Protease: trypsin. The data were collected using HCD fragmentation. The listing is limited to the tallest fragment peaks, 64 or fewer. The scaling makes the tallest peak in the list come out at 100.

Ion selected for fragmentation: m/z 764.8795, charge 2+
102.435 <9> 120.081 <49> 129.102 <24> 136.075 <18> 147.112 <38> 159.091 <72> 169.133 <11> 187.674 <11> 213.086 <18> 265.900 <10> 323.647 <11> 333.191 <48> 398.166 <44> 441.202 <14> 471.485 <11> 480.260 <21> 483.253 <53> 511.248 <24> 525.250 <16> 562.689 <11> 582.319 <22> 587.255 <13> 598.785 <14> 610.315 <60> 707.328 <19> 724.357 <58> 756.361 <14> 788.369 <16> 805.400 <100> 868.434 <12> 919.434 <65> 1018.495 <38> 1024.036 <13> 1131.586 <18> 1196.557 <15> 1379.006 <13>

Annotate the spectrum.
y6 805.400, immonium W 159.091, y7 919.434, b6 610.315, b7 724.357, a5 483.253, immonium F 120.081, y2 333.191, b4 398.166, y1 147.112, y8 1018.495, y1-18 129.102, b5 511.248, a6 582.319, y3 480.260, b7-17 707.328, y9 1131.586, b2 213.086, y6-17 788.369, b11 1196.557, precursor-17^2 756.361

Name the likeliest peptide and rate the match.
PN[+0.9840]GQLVNPNNFWK - high

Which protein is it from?
UDP-GlcNAc:betaGal beta-1,3-N-acetylglucosaminyltransferase 7 (B3GNT7, Q8NFL0), residues 51 to 63.